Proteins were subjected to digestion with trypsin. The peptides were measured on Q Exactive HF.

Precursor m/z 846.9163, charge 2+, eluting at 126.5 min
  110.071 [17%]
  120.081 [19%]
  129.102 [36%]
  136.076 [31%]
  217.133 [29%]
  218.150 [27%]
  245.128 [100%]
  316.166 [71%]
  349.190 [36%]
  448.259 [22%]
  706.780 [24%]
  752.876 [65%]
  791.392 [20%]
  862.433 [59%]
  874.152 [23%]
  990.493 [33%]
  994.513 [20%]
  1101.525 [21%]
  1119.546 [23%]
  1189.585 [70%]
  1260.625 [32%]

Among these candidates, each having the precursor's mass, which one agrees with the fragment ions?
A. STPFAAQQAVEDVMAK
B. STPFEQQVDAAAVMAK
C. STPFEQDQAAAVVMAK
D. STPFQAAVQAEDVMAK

A

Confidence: 99%
Peak identities:
y2: 218.150
y3: 349.190
y4: 448.259
y7: 791.392
y8: 862.433
y9: 990.493
y11: 1189.585
y12: 1260.625
y14 2+: 752.876
y1-H2O: 129.102
y10-NH3: 1101.525
internal-PF-CO: 217.133
internal-PF: 245.128
internal-PFA: 316.166
immonium F: 120.081